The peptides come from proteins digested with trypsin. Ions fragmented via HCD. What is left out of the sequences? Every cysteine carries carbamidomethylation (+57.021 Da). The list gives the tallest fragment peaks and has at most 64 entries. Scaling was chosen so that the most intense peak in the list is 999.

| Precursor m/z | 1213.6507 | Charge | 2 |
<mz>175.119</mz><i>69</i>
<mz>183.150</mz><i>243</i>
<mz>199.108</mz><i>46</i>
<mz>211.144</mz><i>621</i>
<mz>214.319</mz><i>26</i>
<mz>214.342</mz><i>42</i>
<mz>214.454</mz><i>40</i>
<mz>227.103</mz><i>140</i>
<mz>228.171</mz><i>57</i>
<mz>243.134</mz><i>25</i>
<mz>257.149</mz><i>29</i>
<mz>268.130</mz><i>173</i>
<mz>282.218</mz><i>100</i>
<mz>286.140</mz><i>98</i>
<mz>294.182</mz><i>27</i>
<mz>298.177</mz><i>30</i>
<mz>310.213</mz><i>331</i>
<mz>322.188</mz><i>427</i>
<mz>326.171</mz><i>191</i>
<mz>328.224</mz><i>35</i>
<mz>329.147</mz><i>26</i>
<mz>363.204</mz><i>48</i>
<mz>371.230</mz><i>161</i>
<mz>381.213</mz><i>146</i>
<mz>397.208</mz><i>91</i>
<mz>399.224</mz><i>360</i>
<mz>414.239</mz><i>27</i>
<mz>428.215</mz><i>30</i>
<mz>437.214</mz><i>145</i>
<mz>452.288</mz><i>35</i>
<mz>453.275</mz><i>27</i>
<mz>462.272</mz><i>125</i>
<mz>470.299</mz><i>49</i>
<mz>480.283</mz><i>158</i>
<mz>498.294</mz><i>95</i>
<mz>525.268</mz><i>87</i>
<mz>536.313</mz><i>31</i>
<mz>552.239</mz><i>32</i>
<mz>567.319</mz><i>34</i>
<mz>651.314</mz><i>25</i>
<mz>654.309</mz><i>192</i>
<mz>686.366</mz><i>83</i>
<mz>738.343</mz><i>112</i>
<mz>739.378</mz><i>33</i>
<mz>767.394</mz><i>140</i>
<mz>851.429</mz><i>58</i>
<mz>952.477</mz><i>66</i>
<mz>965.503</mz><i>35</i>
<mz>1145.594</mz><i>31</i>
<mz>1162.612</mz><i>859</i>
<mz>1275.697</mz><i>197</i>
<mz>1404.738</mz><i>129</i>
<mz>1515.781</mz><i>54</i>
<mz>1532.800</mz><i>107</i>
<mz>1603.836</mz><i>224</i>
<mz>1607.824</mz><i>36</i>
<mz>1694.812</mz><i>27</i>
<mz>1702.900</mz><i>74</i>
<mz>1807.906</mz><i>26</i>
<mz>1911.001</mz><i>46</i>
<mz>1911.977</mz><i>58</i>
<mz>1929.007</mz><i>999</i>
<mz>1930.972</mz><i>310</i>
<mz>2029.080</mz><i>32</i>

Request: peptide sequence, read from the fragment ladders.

Precursor m/z = 1213.6507, charge = 2+, neutral mass = 2425.287 Da.

With water plus a proton (19.018) as the starting point, the y ladder from the C-terminus reads:
y1 175.119: +156.101 = R
y2 322.188: +147.069 = F
y3 437.214: +115.026 = D
y4 552.239: +115.025 = D
y5 651.314: +99.075 = V
y6 738.343: +87.029 = S
y7 851.429: +113.086 = L/I
y8 952.477: +101.048 = T
y10 1162.612: +210.135 = perhaps L/I + P (order unknown)
y11 1275.697: +113.085 = L/I
y12 1404.738: +129.041 = E
y13 1532.800: +128.062 = Q
y14 1603.836: +71.036 = A
y15 1702.900: +99.064 = V
y17 1929.007: +226.107 = perhaps E + P (order unknown)
From the last y ion to the intact peptide (MH+): 497.29 = a gap, left open

Series: b; read from: N-terminus; start: a proton (1.007):
b 286.140: +285.133 = perhaps E + R, or V + W (order unknown)
b 399.224: +113.084 = L/I
b 498.294: +99.070 = V

Together the steps give [285.133]LV[226.107]VAQEL[210.135]TLSVDDFR, with each open stretch written as its mass. Read L as L or I.

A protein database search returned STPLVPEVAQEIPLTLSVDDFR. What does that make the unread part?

STP weighs 285.132, for the gap of 285.133.
PE weighs 226.095, for the gap of 226.107.
PL weighs 210.137, for the gap of 210.135.
The peptide's calculated mass is 2425.274 Da.

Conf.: 0.99
Peaks accounted for:
y1+ 175.119
y2+ 322.188
y3+ 437.214
y4+ 552.239
y5+ 651.314
y6+ 738.343
y7+ 851.429
y8+ 952.477
y10+ 1162.612
y11+ 1275.697
y12+ 1404.738
y13+ 1532.800
y14+ 1603.836
y15+ 1702.900
y17+ 1929.007
b3+ 286.140
b4+ 399.224
b5+ 498.294
y10-NH3+ 1145.594
y13-NH3+ 1515.781
y17-H2O+ 1911.001
y17-NH3+ 1911.977
b3-H2O+ 268.130
b4-H2O+ 381.213
b5-H2O+ 480.283
a4+ 371.230
a5+ 470.299
PL-CO internal 183.150
TP internal 199.108
PL internal 211.144
PE internal 227.103
EI internal 243.134
PLV internal 310.213
VPE internal 326.171
LTL internal 328.224
AQE internal 329.147
PEVA internal 397.208
EVAQ internal 428.215
PEVAQ internal 525.268
PLVPE internal 536.313
PEVAQE internal 654.309